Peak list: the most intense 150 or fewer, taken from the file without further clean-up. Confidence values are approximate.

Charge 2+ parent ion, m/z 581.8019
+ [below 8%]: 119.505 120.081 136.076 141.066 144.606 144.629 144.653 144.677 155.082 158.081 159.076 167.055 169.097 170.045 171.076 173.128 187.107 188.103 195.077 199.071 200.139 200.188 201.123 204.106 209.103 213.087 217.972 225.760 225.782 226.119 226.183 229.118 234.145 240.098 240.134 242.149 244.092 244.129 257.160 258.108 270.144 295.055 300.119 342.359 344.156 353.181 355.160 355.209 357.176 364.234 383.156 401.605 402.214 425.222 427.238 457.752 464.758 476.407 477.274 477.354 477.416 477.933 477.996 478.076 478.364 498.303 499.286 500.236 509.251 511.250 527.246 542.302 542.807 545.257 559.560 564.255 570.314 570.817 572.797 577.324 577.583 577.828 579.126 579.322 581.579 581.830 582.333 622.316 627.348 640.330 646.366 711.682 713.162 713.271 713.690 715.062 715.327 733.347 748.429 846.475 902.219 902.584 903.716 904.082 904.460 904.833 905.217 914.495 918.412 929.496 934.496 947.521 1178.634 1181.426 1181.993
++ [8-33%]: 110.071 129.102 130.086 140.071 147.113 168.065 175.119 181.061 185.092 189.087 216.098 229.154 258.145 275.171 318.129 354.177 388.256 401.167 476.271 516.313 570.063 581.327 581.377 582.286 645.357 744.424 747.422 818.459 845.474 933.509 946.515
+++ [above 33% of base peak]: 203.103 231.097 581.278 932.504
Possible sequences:
1) TESTVEQLQK: confident, 99%
Modifications: none | Molecular formula: C48H83N13O20 | Precursor error: +1.3 ppm | Matched intensity: 42% | Bonds covered: 8 of 9 | Source protein: Predicted NAD-dependent oxidoreductase (A0A0F7SL07) | Observed mass: 1161.589 Da | Order taken from the database: T1-E2
Assignments:
y1-H2O: 129.102
y1-NH3: 130.086
y1: 147.113
ST-H2O internal: 171.076
TV-CO internal: 173.128
ST internal: 189.087
TV internal: 201.123
a2: 203.103
a2 isotope: 204.106
b2-H2O: 213.087
VE internal: 229.118
b2: 231.097
EQ-H2O internal: 240.098
QL internal: 242.149
y2-H2O: 257.160
EQ internal: 258.108
y2-NH3: 258.145
y2: 275.171
b3-H2O: 300.119
b3: 318.129
VEQ internal: 357.176
y3: 388.256
b4-H2O: 401.167
y8-H2O++: 457.752
y4-H2O: 498.303
y4-NH3: 499.286
b5-H2O: 500.236
y4: 516.313
p-H2O++: 572.797
y5-H2O: 627.348
y5: 645.357
y6: 744.424
y7: 845.474
y7 isotope: 846.475
y8-H2O: 914.495
y8: 932.504
y8 isotope: 933.509

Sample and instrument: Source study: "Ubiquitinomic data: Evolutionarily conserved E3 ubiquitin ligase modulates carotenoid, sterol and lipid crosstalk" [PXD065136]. The sample derives from Phaffia rhodozyma. Recorded for this sample: strain: CBS 6938; genotype: wild type; material: cells; time: 12 h culture; extract: K-ε-GG ubiquitin remnant peptide enrichment. The protease used was trypsin. Precursors were fragmented using HCD; instrument: Q Exactive HF-X.